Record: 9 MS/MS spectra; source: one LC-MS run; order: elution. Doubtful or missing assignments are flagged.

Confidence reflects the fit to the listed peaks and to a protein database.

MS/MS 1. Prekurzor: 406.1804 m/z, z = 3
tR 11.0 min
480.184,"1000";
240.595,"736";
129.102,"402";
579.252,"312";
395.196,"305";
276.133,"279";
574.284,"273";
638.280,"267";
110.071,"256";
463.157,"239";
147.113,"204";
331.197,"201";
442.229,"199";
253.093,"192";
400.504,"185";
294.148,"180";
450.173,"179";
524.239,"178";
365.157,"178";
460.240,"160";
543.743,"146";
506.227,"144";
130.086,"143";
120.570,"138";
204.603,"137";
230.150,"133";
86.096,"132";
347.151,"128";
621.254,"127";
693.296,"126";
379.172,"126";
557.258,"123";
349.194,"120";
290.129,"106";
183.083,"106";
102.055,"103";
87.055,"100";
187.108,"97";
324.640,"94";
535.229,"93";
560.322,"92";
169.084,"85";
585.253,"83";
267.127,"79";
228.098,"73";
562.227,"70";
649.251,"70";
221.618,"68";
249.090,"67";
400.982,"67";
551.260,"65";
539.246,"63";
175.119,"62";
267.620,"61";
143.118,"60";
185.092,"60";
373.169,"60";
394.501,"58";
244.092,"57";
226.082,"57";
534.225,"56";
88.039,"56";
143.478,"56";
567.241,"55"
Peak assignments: 147.11: y1 +K, 294.15: y2 +M(ox), 395.20: y3 +T, 524.24: y4 +E, 638.28: y5 +N, 228.10: b2 +(+26)-SN, 365.16: b3 +H, 183.08: b3++, 480.18: b4 +D, 240.60: b4++, 579.25: b5 +V, 290.13: b5++, 693.30: b6 +N, 347.15: b6++, 129.10: y1-H2O, 130.09: y1-NH3, 230.15: y2-CH4SO, 331.20: y3-CH4SO, 460.24: y4-CH4SO, 506.23: y4-H2O, 574.28: y5-CH4SO, 621.25: y5-NH3, 463.16: b4-NH3, 562.23: b5-NH3, 551.26: a5, 400.50: precursor-NH3+++, 226.08: NE-H2O internal, 244.09: NE internal, 249.09: TM(ox) internal, 253.09: HD internal, 87.06: N immonium, 88.04: D immonium, 102.06: E immonium, 110.07: H immonium
Putative peptide: (+26)-SNHDVNETM(ox)K
Est. probability: 0.90
Theoretical neutral mass: 1215.5190 Da | Explained intensity: 70% | From protein: Condensin complex subunit dpy-26 (dpy-26, G5EGE9) | Residues: 1081-1090

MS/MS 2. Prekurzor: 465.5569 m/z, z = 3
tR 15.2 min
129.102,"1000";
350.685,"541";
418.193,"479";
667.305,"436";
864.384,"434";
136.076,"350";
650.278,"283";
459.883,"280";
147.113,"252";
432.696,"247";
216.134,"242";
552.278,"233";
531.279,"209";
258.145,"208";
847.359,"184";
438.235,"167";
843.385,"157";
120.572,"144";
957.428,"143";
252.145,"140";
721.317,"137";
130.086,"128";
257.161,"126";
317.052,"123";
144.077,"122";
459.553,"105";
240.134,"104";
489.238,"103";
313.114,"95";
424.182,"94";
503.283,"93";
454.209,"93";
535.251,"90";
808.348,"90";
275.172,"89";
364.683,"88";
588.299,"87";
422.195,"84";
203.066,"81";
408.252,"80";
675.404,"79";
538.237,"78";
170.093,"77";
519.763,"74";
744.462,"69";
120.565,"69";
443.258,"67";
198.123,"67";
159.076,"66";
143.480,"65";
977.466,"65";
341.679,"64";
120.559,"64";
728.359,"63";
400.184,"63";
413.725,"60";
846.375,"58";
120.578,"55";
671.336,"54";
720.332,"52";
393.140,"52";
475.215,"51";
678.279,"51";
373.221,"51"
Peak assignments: 147.11: y1 +K, 275.17: y2 +Q, 438.24: y3 +Y, 552.28: y4 +N, 667.31: y5 +D, 864.38: y8 +GS(-h2o)A, 432.70: y8++, 977.47: y9 +I, 489.24: y9++, 216.13: b2 +SK, 418.19: b4 +SD, 531.28: b5 +I, 588.30: b6 +G, 728.36: b8 +S(-h2o)A, 364.68: b8++, 843.39: b9 +D, 422.20: b9++, 957.43: b10 +N, 129.10: y1-H2O, 130.09: y1-NH3, 257.16: y2-H2O, 258.15: y2-NH3, 535.25: y4-NH3, 650.28: y5-NH3, 720.33: y6-H2O, 721.32: y6-NH3, 846.38: y8-H2O, 847.36: y8-NH3, 424.18: y8-NH3++, 538.24: y10-NH3++, 198.12: b2-H2O, 400.18: b4-H2O, 503.28: a5, 459.55: precursor-H2O+++, 459.88: precursor-NH3+++, 203.07: SD internal, 240.13: IGS(-h2o) internal, 313.11: GS(-h2o)AD internal, 393.14: DNY internal, 136.08: Y immonium
Putative peptide: SKSDIGS(-h2o)ADNYQK
Est. probability: 0.80

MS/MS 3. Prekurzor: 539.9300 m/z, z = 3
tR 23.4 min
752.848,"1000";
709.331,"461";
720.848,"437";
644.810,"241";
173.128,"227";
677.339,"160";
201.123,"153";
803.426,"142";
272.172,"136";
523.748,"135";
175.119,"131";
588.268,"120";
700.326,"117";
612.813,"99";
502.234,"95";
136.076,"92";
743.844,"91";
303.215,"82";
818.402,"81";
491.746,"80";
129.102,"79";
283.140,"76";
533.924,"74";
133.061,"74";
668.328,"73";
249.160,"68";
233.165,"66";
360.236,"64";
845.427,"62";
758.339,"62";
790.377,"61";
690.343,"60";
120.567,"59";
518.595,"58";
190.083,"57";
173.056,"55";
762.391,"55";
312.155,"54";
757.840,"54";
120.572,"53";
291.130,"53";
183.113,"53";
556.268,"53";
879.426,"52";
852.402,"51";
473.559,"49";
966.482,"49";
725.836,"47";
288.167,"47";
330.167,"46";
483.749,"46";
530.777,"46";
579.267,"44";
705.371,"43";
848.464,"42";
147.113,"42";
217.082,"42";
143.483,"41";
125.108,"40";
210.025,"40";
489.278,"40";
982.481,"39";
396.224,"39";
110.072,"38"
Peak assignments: 175.12: y1 +R, 303.22: y2 +K, 705.37: y5 +C(cam)LE, 852.40: y6 +M(ox), 523.75: y7++ +H(cam), 588.27: y8++ +E, 644.81: y9++ +L, 709.33: y10++ +E, 752.85: y11++ +S, 502.23: y11+++, 201.12: b2 +LS, 330.17: b3 +E, 491.75: y7-CH4SO++, 556.27: y8-CH4SO++, 579.27: y8-H2O++, 612.81: y9-CH4SO++, 700.33: y10-H2O++, 720.85: y11-CH4SO++, 743.84: y11-H2O++, 183.11: b2-H2O, 312.16: b3-H2O, 173.13: a2, 518.60: precursor-CH4SO+++, 533.92: precursor-H2O+++, 217.08: SE internal, 110.07: H immonium
Putative peptide: LSELEH(cam)M(ox)C(cam)LEKR
Est. probability: 0.40
Runners-up: LSELEHM(ox)C(cam)LEK(cam)R - 0.25; LSELEHM(ox)C(cam)LE(cam)KR - 0.10

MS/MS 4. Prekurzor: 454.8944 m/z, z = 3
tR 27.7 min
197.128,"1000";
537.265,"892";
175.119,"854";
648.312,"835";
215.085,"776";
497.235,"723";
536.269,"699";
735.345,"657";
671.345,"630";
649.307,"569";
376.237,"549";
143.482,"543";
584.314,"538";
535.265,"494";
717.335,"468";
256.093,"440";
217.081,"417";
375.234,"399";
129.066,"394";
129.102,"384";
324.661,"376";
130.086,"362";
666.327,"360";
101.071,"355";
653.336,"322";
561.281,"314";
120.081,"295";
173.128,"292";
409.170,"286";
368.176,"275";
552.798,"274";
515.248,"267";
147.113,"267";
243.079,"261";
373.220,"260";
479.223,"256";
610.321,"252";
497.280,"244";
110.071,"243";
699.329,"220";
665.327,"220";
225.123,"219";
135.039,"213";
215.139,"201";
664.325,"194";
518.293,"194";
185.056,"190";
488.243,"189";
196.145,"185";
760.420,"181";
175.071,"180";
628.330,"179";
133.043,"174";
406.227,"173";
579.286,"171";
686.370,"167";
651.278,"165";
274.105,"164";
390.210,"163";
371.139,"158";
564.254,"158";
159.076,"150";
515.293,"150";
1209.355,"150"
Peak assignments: no assignments
Putative peptide: none found

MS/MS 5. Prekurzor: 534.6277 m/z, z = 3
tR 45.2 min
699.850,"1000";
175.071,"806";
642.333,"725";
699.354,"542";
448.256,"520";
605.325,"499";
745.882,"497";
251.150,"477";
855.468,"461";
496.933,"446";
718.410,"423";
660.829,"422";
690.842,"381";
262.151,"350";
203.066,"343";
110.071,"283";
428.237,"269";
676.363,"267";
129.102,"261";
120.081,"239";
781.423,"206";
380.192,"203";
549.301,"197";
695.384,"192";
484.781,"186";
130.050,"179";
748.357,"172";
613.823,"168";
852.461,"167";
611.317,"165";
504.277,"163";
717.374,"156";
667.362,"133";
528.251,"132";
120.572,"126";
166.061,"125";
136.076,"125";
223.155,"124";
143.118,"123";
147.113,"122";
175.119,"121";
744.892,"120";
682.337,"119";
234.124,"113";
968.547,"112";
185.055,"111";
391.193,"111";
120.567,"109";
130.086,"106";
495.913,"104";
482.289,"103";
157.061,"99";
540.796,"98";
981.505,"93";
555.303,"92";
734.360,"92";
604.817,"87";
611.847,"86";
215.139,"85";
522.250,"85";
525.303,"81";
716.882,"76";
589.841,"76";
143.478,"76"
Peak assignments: no assignments
Putative peptide: not identified

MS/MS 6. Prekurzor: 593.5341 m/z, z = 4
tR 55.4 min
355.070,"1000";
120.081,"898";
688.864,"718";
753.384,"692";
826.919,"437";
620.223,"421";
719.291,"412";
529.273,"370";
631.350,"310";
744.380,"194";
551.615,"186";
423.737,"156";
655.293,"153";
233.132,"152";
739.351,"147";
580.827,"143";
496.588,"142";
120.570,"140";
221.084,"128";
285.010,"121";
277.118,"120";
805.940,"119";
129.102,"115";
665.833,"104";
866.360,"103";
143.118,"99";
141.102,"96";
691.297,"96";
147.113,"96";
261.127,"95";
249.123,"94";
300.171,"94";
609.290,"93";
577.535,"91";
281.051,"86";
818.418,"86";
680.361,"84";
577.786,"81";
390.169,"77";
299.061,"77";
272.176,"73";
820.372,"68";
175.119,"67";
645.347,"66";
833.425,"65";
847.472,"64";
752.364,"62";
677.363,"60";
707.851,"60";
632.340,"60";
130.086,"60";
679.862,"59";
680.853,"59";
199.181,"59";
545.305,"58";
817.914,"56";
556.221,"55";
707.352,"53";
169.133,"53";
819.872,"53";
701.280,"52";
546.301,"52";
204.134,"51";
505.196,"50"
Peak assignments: 147.11: y1 +K, 847.47: y6, 545.31: y8++ +NK, 580.83: y9++ +A, 631.35: y10++ +T, 688.86: y11++ +D, 753.38: y12++ +E, 826.92: y13++ +F, 551.62: y13+++, 261.13: b2 +M(ox)L, 390.17: b3 +E, 505.20: b4 +D, 620.22: b5 +D, 719.29: b6 +V, 866.36: b7 +F, 129.10: y1-H2O, 130.09: y1-NH3, 679.86: y11-H2O++, 744.38: y12-H2O++, 817.91: y13-H2O++, 556.22: b5-CH4SO, 655.29: b6-CH4SO, 701.28: b6-H2O, 233.13: a2, 691.30: a6, 577.54: precursor-CH4SO++++, 249.12: FE-CO internal, 277.12: FE internal, 120.08: F immonium, 577.79: precursor-CH4SO++++ M+1, 680.36: y11-H2O++ M+1, 818.42: y13-H2O++ M+1
Putative peptide: M(ox)LEDDVFEDTANKIC(cam)K(cam)LEK
Est. probability: 0.30
Runners-up: M(ox)LEDDVFEDTANK(cam)IC(cam)KLEK - 0.20; M(ox)LEDDVFEDTANKIC(cam)KLE(cam)K - 0.10

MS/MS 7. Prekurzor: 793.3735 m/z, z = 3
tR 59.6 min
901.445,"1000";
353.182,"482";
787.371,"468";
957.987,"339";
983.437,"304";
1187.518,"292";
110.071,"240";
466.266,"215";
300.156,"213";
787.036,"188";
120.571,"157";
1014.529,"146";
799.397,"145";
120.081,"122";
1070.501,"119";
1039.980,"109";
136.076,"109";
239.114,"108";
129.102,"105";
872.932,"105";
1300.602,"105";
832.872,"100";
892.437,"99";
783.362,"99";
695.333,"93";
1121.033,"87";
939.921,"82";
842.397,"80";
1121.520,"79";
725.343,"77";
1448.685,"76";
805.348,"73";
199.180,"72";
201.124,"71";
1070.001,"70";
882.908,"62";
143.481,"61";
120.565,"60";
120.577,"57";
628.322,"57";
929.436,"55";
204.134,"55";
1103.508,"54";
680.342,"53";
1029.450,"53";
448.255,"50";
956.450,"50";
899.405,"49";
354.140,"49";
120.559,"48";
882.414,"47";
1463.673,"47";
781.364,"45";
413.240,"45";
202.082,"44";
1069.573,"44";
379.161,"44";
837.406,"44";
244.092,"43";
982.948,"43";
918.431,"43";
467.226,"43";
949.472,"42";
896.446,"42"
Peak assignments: 799.40: y7, 1029.45: y9 +DD, 1187.52: y11 +SA, 1300.60: y12 +I, 1463.67: y13 +Y, 832.87: y15++ +SN, 882.41: y16++ +V, 939.92: y17++ +D, 983.44: y18++ +S, 1039.98: y19++ +L, 300.16: b3 +ADL, 413.24: b4 +L, 680.34: y6-H2O, 787.37: precursor-H2O+++, 110.07: H immonium, 136.08: Y immonium, 882.91: y16++ M+1
Putative peptide: ADLLSDVSNYISADDTAHDLKD
Est. probability: 0.90
Theoretical neutral mass: 2377.0921 Da | Explained intensity: 32% | From protein: Condensin complex subunit dpy-26 (dpy-26, G5EGE9) | Residues: 235-256 | Specificity: one end was not made by the enzyme

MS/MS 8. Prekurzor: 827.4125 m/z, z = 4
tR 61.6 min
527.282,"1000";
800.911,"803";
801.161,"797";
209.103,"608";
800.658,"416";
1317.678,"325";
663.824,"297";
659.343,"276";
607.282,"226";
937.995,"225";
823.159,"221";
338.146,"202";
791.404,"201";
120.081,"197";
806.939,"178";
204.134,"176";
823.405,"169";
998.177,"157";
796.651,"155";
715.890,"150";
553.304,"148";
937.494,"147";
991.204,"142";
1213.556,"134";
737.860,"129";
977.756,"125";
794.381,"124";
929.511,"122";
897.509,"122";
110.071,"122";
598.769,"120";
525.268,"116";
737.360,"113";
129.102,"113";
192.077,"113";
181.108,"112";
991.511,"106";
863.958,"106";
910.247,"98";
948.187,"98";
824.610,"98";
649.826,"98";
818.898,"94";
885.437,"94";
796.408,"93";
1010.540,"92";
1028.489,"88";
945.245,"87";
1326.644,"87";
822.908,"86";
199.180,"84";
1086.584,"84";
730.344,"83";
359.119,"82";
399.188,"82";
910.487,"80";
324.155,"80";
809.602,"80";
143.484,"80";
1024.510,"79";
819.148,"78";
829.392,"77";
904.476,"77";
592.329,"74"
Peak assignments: no assignments
Putative peptide: no peptide assigned

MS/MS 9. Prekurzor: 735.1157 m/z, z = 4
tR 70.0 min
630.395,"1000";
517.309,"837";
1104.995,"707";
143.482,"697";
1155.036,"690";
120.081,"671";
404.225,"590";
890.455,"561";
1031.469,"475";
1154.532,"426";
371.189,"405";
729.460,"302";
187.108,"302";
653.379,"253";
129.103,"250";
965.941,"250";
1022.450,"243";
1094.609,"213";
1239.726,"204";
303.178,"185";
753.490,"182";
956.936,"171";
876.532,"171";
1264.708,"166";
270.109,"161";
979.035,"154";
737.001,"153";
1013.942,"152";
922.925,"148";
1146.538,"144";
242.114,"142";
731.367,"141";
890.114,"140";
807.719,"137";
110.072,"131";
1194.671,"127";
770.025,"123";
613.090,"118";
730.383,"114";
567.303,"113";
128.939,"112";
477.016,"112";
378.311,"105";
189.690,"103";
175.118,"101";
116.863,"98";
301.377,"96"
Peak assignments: 175.12: y1 +R, 303.18: y2 +Q, 404.23: y3 +T, 517.31: y4 +L, 630.40: y5 +I, 729.46: y6 +V, 876.53: y7 +F, 1094.61: y9 +SM, 1264.71: y11 +AV, 979.04: y17++, 890.11: y24+++, 270.11: b2 +(+26)-NE, 965.94: b18++, 1031.47: b19++ +M, 1105.00: b20++ +F, 737.00: b20+++, 1154.53: b21++ +V, 770.03: b21+++, 807.72: b22+++ +I, 956.94: b18-H2O++, 1022.45: b19-H2O++, 242.11: a2, 187.11: SV internal, 110.07: H immonium, 120.08: F immonium, 1155.04: b21++ M+1
Putative peptide: (+26)-NESGEDHSVDVELVHAVSMFVILTQR
Est. probability: 0.40

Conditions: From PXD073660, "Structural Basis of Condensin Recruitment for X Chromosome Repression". Sample from Caenorhabditis elegans. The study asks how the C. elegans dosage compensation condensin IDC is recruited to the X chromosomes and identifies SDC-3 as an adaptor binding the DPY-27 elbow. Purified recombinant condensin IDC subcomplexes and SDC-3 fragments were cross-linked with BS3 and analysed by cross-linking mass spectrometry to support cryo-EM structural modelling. Recorded for this sample: treatment: BS3 cross-linking; dose: 0.5 mM BS3; extract: in-gel trypsin digest of cross-linked bands. Protease: trypsin. Acquisition instrument: Orbitrap Ascend.